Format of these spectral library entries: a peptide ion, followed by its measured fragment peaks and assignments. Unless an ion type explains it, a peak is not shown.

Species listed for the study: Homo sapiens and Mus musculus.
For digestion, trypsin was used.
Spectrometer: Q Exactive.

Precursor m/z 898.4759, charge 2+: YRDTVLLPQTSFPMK
129.1022 ... 191 = y1-H2O | 130.0863 ... 98 = y1-NH3 | 136.0758 ... 91 = immonium Y | 147.1127 ... 251 = y1 | 201.1052 ... 109 = int(PM-CO)
226.1187 ... 104 = int(PQ) | 229.1005 ... 116 = int(PM) | 278.1525 ... 97 = y2 | 320.1714 ... 64 = b2 | 327.1662 ... 55 = int(PQT)
357.1954 ... 56 = y3-H2O | 375.2057 ... 999 = y3 | 435.1998 ... 68 = b3 | 522.2737 ... 152 = y4 | 609.3068 ... 67 = y5
628.8388 ... 59 = b11-H2O++ | 635.3160 ... 70 = b5 | 710.3563 ... 77 = y6 | 748.3986 ... 165 = b6 | 833.4905 ... 130 = a7
861.4830 ... 835 = b7 | 889.4677 ... 92 = parent-H2O++ | 935.4650 ... 502 = y8 | 1048.5520 ... 90 = y9 | 1086.5925 ... 85 = b9
1161.6311 ... 72 = y10 | 1274.6721 ... 126 = b11 | 1393.7478 ... 328 = a12 | 1421.7440 ... 490 = b12 | 1649.8370 ... 57 = b14
How sure: 0.99

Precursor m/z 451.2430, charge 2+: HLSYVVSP
70.0658 ... 583 = immonium P | 72.0814 ... 604 = immonium V | 86.0969 ... 915 = immonium L/I | 110.0715 ... 239 = immonium H | 116.0708 ... 999 = y1
136.0756 ... 95 = immonium Y | 185.0919 ... 52 = y2-H2O | 187.1077 ... 73 = int(VS) | 203.1024 ... 465 = y2 | 223.1551 ... 117 = a2
251.1500 ... 243 = b2 | 483.2360 ... 57 = b4-H2O | 501.2492 ... 86 = b4 | 572.3186 ... 72 = a5 | 600.3129 ... 208 = b5
699.3834 ... 58 = b6
How sure: 0.99

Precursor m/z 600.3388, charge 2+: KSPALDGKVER
84.0815 ... 569 = immonium K-NH3 | 86.0972 ... 87 = immonium L/I | 141.1030 ... 51 = int(PA-CO) | 157.0973 ... 47 = int(SP-CO) | 169.0979 ... 101 = int(PA)
175.1186 ... 161 = y1 | 185.0930 ... 56 = int(SP) | 198.1251 ... 80 = b2-H2O | 216.1355 ... 129 = b2 | 228.1710 ... 80 = int(KV)
444.2544 ... 52 = y8++ | 492.7782 ... 999 = y9++ | 527.2828 ... 65 = y10-H2O++ | 536.2950 ... 204 = y10++ | 588.3493 ... 152 = y5
591.3359 ... 79 = parent-H2O++ | 591.8258 ... 258 = parent-NH3++ | 703.3740 ... 112 = y6 | 816.4602 ... 148 = y7 | 887.4897 ... 107 = y8
984.5488 ... 343 = y9 | 1071.5812 ... 193 = y10
How sure: 0.99

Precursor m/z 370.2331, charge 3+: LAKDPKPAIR
84.0814 ... 217 = immonium K-NH3 | 86.0970 ... 526 = immonium L/I | 141.1024 ... 45 = int(PA-CO) | 157.1338 ... 80 = a2 | 169.0974 ... 51 = int(PA)
175.1191 ... 136 = y1 | 185.1285 ... 42 = b2 | 200.1395 ... 56 = int(AK) | 226.1550 ... 280 = int(PK) | 228.6502 ... 89 = y4++
244.1294 ... 93 = int(KD) | 292.6979 ... 34 = y5++ | 313.2237 ... 44 = b3 | 315.1659 ... 74 = int(AKD) | 341.2228 ... 130 = y6++
359.2407 ... 48 = y3 | 410.2389 ... 42 = b4-H2O | 428.2506 ... 405 = b4 | 439.2659 ... 46 = y4-NH3 | 456.2932 ... 999 = y4
498.3042 ... 35 = y9++ | 584.3882 ... 45 = y5 | 681.4432 ... 73 = y6
How sure: 0.99

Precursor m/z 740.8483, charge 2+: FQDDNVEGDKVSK
120.0808 ... 999 = immonium F | 129.1022 ... 325 = y1-H2O | 130.0864 ... 78 = y1-NH3 | 147.1126 ... 162 = y1 | 216.1339 ... 69 = y2-H2O
234.1445 ... 348 = y2 | 244.0930 ... 66 = int(QD) | 259.1069 ... 202 = b2-NH3 | 276.1339 ... 500 = b2 | 333.2140 ... 119 = y3
391.1602 ... 121 = b3 | 461.3082 ... 157 = y4 | 506.1880 ... 86 = b4 | 633.3560 ... 264 = y6 | 667.3149 ... 88 = y12++
719.2918 ... 60 = b6 | 731.8434 ... 105 = parent-H2O++ | 732.3445 ... 108 = parent-H2O++ iso1 | 744.3853 ... 81 = y7-H2O | 762.3978 ... 459 = y7
861.4625 ... 140 = y8 | 975.5050 ... 130 = y9 | 1090.5382 ... 196 = y10 | 1187.5449 ... 72 = y11-H2O | 1205.5631 ... 626 = y11
1247.5459 ... 93 = b11
How sure: 0.99